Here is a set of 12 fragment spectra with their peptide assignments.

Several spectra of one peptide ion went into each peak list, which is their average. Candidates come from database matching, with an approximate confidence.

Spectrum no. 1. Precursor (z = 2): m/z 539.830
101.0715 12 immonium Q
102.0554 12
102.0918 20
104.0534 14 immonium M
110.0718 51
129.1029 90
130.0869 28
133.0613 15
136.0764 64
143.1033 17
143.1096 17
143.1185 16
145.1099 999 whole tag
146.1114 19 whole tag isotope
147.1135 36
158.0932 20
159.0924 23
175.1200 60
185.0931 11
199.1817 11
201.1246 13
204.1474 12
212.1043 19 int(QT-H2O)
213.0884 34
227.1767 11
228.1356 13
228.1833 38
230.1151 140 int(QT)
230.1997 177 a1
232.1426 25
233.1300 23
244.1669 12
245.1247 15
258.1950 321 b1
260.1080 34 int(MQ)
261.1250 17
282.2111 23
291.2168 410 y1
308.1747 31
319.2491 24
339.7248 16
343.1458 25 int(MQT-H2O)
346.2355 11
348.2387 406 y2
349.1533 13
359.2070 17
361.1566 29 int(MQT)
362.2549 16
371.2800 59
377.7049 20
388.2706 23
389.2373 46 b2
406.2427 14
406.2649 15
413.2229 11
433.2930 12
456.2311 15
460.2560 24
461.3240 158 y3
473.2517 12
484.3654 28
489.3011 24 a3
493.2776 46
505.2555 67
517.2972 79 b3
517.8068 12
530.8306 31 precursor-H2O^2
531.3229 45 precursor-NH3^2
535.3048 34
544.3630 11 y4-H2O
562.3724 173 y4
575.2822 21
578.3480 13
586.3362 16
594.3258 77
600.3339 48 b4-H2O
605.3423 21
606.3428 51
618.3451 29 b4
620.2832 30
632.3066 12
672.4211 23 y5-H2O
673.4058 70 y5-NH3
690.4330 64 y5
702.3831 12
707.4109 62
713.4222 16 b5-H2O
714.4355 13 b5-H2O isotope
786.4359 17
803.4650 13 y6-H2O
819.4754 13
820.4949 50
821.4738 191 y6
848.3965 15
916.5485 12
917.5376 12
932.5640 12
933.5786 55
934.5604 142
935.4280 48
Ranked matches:
1. (+144.10)-IMQTIGK(+144.10) - 0.99
Modifications: an iTRAQ 4-plex tag on the N-terminus and an iTRAQ 4-plex tag on K7 | Elemental formula: C42[13C]6H87N11[15N]2O12S | Order taken from the database: none

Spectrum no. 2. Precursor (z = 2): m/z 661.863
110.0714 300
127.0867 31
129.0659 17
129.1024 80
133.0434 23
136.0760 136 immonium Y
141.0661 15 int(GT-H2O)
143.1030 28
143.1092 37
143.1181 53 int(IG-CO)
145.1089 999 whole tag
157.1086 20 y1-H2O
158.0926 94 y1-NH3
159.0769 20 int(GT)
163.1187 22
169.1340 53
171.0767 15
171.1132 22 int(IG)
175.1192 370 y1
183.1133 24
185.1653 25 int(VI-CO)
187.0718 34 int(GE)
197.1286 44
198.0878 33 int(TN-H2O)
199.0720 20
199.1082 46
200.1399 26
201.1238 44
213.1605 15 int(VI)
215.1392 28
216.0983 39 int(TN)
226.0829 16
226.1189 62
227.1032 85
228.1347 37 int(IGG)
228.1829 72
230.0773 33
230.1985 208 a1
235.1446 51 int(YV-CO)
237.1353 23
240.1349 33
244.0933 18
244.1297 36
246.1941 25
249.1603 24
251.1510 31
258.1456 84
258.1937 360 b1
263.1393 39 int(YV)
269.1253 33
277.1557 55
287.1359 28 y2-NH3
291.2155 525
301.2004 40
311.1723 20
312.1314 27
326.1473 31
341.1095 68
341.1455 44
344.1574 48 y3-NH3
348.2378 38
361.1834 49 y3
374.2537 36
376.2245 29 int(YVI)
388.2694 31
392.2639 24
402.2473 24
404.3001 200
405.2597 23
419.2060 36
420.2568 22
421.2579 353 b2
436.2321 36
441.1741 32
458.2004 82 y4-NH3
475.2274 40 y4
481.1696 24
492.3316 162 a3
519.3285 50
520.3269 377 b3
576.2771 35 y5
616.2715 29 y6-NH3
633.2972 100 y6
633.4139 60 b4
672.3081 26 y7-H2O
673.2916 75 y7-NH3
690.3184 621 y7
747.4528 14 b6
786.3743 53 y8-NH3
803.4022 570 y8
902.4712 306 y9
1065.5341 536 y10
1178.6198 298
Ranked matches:
1. (+144.10)-IYVIGGTNGER - 0.99
Modifications: an iTRAQ 4-plex tag on the N-terminus | Elemental formula: C55[13C]3H95N16[15N]O18 | Order taken from the database: G9-E10

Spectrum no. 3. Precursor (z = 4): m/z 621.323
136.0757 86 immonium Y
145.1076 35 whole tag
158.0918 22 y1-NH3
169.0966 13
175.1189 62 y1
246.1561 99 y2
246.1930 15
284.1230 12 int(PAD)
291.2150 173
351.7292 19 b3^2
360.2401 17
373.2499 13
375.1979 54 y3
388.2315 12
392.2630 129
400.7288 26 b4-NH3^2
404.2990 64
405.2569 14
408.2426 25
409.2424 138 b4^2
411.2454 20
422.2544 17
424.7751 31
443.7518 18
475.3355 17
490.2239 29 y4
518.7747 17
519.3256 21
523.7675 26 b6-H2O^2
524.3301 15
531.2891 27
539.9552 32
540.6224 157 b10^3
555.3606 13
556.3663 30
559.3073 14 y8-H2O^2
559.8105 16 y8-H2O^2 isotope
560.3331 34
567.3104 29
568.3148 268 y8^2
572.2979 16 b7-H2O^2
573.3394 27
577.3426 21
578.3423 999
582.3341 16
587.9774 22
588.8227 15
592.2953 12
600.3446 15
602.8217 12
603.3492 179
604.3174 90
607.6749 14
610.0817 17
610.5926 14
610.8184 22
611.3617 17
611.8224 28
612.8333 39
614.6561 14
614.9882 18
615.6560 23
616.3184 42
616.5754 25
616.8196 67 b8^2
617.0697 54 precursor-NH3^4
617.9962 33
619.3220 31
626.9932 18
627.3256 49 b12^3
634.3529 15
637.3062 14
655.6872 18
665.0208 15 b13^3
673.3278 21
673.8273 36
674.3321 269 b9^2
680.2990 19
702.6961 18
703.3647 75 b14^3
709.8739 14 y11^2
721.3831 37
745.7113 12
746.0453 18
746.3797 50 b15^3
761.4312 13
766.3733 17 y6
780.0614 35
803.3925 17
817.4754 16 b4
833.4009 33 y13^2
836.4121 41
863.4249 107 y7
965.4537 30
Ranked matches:
1. (+144.10)-K(+144.10)REDC(+57.02)SPADK(+144.10)PYIDEAR - 0.99
Modifications: an iTRAQ 4-plex tag on the N-terminus, an iTRAQ 4-plex tag on K1, carbamidomethylation on C5 and an iTRAQ 4-plex tag on K10 | Elemental formula: C97[13C]9H172N29[15N]3O34S | Order taken from the database: K1-E3, C5-S6, P7-A8

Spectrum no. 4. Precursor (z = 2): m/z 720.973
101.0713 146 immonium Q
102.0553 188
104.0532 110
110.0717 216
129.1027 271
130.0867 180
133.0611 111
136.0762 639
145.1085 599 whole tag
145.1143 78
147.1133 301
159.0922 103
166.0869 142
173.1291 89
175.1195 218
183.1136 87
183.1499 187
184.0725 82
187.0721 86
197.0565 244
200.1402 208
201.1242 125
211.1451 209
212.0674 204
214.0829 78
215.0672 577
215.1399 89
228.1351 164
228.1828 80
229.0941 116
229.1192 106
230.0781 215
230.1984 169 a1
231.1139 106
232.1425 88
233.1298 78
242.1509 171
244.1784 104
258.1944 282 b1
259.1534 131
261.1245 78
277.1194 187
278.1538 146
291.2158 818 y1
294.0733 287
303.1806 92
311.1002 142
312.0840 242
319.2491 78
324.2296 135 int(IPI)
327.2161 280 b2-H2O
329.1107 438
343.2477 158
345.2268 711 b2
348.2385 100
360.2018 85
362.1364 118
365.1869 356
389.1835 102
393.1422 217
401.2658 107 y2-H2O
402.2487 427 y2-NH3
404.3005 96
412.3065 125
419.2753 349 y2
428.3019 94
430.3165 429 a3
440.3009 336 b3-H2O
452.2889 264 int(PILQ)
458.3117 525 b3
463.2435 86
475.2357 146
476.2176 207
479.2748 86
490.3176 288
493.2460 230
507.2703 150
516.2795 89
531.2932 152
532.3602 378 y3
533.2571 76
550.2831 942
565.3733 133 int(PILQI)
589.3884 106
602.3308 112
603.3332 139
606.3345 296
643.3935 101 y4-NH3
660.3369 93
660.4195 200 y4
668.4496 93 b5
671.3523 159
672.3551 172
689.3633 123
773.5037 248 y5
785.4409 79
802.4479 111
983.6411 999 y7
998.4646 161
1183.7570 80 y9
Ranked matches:
1. (+144.10)-LSIPILQIQK(+144.10) - 0.99
Modifications: an iTRAQ 4-plex tag on the N-terminus and an iTRAQ 4-plex tag on K10 | Elemental formula: C62[13C]6H121N15[15N]2O16 | Order taken from the database: P4-I5

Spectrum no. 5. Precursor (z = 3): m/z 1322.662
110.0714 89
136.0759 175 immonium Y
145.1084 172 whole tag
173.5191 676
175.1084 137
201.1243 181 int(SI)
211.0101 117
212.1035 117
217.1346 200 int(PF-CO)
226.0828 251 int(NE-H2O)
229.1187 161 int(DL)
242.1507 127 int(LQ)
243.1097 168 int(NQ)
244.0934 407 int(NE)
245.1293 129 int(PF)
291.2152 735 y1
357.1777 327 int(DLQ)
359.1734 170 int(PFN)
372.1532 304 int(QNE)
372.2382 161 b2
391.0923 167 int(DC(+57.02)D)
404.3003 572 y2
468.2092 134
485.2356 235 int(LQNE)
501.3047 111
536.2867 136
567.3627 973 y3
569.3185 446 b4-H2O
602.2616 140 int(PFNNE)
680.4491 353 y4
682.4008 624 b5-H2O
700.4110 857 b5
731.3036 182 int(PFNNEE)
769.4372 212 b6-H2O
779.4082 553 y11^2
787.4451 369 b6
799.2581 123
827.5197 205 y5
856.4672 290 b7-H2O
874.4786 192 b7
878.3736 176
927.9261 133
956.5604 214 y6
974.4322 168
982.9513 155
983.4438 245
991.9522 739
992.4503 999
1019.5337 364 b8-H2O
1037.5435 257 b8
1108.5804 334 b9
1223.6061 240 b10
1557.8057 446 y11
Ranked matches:
1. (+144.10)-LNQSISSYADC(+57.02)DLQNEIISLPFNNEEFIYLK(+144.10) - 0.90
Modifications: an iTRAQ 4-plex tag on the N-terminus, carbamidomethylation on C11 and an iTRAQ 4-plex tag on K31 | Elemental formula: C172[13C]6H273N41[15N]2O57S | Order taken from the database: L1-N2, Q3-I5, C11-L20, P21-E25

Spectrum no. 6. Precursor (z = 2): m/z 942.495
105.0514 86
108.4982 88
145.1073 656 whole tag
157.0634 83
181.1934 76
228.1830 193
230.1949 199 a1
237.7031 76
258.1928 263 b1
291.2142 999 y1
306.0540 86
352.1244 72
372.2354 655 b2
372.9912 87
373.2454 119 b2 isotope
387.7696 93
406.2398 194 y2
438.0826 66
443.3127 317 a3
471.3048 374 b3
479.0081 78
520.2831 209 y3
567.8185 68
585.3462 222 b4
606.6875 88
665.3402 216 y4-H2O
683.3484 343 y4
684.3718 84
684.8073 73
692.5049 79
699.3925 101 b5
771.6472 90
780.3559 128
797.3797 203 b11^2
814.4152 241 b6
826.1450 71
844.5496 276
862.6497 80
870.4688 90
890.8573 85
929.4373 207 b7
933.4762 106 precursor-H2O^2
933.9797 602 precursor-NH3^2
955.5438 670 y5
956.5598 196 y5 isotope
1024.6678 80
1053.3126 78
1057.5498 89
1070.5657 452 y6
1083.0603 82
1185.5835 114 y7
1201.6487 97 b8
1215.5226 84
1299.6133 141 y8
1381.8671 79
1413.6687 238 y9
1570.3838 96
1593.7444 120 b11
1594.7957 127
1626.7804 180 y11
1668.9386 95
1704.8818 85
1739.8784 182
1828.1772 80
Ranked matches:
1. (+144.10)-INVNNDDK(+144.10)YNDK(+144.10) - 0.99
Modifications: an iTRAQ 4-plex tag on the N-terminus, an iTRAQ 4-plex tag on K8 and an iTRAQ 4-plex tag on K12 | Elemental formula: C72[13C]9H130N21[15N]3O27 | Order taken from the database: none

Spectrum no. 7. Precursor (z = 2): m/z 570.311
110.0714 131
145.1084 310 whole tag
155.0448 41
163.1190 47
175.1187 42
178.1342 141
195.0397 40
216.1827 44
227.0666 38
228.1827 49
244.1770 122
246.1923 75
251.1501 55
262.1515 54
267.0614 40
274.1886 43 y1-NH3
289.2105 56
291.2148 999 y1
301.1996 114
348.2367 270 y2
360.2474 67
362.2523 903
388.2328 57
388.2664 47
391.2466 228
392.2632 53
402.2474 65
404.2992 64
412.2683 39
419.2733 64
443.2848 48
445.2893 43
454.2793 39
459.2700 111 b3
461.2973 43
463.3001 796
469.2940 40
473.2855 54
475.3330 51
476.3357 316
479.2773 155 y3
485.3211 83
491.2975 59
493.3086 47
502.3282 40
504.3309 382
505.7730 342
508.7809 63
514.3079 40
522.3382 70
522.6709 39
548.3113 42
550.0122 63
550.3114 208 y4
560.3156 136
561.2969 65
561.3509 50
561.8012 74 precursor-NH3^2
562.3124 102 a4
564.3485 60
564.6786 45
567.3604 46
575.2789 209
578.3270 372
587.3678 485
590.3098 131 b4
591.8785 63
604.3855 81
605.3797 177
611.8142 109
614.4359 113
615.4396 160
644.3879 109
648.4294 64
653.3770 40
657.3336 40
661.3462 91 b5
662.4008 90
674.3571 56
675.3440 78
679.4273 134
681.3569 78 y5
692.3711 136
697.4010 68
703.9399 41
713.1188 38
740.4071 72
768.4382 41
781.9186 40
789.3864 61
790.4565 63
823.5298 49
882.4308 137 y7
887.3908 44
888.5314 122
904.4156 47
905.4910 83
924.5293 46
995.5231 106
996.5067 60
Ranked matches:
1. (+144.10)-LSNMAMGK(+144.10) - 0.99
Modifications: an iTRAQ 4-plex tag on the N-terminus and an iTRAQ 4-plex tag on K8 | Elemental formula: C42[13C]6H86N12[15N]2O13S2 | Order taken from the database: S2-N3

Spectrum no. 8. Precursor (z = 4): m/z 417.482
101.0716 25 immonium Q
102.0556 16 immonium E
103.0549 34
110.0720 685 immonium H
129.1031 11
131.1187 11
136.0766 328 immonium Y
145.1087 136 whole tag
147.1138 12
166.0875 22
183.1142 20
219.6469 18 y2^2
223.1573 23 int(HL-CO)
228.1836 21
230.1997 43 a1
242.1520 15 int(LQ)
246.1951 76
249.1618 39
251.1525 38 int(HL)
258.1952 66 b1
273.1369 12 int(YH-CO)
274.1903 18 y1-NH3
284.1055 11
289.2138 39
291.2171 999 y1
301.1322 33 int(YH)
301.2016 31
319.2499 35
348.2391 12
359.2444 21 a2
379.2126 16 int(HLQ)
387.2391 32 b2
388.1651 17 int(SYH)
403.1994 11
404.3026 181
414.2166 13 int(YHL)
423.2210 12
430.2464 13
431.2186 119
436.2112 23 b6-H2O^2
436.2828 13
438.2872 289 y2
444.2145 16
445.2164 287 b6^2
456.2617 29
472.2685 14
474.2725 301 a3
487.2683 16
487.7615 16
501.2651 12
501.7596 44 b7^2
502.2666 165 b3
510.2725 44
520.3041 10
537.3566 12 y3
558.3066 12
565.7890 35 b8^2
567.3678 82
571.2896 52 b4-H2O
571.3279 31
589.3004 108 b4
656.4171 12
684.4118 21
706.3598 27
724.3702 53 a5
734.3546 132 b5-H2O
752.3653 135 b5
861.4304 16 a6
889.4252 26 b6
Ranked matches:
1. (+144.10)-LEDSYHLQVFK(+144.10) - 0.99
Modifications: an iTRAQ 4-plex tag on the N-terminus and an iTRAQ 4-plex tag on K11 | Elemental formula: C72[13C]6H119N17[15N]2O21 | Order taken from the database: none

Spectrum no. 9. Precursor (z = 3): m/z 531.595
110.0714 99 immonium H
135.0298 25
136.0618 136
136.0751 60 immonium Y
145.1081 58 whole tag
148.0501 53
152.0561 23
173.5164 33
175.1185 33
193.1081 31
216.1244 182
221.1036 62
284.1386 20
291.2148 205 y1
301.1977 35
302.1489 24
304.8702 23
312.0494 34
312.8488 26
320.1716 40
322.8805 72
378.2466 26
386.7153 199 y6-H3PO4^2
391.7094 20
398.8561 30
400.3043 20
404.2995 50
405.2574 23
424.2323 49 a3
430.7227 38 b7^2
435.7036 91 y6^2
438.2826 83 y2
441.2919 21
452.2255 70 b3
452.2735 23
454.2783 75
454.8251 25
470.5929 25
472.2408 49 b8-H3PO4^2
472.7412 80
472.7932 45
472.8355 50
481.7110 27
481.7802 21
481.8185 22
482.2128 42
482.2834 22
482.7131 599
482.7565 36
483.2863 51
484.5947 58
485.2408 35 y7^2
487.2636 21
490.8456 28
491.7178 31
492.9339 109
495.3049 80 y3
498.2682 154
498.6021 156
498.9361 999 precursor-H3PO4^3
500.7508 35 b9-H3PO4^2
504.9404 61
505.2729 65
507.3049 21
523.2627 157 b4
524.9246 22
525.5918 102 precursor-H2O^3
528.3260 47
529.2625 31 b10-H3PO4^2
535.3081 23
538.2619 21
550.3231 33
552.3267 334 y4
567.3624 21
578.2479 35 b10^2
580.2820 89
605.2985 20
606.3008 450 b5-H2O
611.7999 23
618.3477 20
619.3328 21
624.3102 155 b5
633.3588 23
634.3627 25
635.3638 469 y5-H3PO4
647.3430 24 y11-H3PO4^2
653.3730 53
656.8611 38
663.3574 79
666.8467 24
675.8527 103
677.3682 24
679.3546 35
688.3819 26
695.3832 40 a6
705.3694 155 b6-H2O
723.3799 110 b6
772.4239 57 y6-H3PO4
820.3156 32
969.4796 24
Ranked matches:
1. (+144.10)-GSYATVHT(+79.97)GGFK(+144.10) - 0.99
Modifications: an iTRAQ 4-plex tag on the N-terminus, phosphorylation on T8 and an iTRAQ 4-plex tag on K12 | Elemental formula: C63[13C]6H106N17[15N]2O22P | Order taken from the database: G1-Y3

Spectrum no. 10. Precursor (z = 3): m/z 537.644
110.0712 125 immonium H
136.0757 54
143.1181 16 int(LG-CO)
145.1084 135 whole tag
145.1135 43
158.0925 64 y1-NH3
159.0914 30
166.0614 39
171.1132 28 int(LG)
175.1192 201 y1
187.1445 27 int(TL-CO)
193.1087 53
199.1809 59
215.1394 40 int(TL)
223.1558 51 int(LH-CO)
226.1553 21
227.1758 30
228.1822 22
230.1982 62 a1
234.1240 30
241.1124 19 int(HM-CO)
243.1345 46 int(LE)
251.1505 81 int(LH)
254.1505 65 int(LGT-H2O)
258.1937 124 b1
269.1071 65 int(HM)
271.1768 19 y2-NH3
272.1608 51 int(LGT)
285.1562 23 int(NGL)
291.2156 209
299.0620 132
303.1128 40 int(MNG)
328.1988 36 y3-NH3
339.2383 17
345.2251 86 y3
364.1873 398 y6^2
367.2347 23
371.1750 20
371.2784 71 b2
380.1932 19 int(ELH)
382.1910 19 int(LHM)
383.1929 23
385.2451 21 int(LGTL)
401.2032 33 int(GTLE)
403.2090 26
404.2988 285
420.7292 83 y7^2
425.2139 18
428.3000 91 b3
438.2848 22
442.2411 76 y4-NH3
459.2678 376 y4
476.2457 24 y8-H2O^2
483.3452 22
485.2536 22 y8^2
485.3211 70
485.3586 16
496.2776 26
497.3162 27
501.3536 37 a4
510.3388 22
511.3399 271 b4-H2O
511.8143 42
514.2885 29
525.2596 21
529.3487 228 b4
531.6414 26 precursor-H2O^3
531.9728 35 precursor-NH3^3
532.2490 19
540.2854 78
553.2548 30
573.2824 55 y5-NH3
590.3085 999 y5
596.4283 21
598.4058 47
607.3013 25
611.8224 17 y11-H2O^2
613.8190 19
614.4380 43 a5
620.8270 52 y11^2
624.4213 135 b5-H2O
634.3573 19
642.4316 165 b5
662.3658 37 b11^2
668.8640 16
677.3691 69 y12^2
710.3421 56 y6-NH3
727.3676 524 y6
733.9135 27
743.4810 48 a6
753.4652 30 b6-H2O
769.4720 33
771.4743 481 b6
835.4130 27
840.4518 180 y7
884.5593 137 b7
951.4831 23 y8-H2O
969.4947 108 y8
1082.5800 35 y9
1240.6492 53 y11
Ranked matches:
1. (+144.10)-ILGTLELHMNGLR - 0.99
Modifications: an iTRAQ 4-plex tag on the N-terminus | Elemental formula: C68[13C]3H123N20[15N]O19S | Order taken from the database: none

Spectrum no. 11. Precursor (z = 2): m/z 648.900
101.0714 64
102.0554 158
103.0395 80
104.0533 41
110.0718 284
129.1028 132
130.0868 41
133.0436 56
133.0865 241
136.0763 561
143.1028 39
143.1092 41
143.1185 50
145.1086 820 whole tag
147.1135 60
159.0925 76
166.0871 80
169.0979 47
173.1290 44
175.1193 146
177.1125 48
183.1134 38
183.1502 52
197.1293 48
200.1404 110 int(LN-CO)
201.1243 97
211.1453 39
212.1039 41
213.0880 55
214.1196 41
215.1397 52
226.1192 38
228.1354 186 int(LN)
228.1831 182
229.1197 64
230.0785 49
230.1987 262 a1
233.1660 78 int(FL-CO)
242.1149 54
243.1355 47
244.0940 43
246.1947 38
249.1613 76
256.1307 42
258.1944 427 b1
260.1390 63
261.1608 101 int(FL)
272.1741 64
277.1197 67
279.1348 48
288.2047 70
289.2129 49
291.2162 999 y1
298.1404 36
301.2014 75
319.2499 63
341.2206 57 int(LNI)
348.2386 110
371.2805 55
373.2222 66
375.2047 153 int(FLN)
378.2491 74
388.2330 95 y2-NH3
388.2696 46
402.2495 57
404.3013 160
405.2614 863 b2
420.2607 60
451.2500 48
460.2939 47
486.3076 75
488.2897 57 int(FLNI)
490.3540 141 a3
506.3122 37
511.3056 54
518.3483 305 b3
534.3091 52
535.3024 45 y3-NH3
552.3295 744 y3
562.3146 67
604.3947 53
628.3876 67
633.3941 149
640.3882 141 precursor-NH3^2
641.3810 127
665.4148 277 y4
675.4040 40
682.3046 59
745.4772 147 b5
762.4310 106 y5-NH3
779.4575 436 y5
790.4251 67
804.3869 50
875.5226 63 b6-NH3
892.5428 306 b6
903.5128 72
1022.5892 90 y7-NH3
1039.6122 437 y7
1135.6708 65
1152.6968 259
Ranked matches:
1. (+144.10)-IFLNIFNK(+144.10) - 0.99
Modifications: an iTRAQ 4-plex tag on the N-terminus and an iTRAQ 4-plex tag on K8 | Elemental formula: C58[13C]6H101N13[15N]2O13 | Order taken from the database: none

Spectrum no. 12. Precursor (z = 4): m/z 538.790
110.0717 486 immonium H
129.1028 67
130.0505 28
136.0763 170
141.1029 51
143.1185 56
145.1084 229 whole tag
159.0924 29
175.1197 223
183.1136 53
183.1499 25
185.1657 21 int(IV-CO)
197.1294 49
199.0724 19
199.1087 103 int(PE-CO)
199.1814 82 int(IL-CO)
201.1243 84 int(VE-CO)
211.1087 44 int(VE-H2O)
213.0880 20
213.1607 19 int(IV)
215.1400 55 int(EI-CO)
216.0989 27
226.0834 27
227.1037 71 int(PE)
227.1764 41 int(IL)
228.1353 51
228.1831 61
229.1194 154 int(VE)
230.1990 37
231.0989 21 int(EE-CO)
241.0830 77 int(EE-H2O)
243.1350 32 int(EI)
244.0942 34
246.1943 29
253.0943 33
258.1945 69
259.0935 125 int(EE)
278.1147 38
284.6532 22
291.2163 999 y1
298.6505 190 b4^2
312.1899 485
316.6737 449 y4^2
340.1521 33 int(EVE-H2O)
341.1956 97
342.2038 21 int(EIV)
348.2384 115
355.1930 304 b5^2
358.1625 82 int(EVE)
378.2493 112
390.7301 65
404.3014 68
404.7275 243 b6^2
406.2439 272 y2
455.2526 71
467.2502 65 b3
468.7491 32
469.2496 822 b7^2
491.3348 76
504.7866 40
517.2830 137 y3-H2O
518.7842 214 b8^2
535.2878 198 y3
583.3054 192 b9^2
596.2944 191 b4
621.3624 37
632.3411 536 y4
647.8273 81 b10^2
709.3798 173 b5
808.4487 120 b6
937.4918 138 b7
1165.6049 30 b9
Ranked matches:
1. (+144.10)-GQHEIVEVEEILPEDK(+144.10) - 0.99
Modifications: an iTRAQ 4-plex tag on the N-terminus and an iTRAQ 4-plex tag on K16 | Elemental formula: C89[13C]6H154N22[15N]2O32 | Order taken from the database: G1-H3

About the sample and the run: The sample was taken from Plasmodium falciparum. Fragmentation: HCD.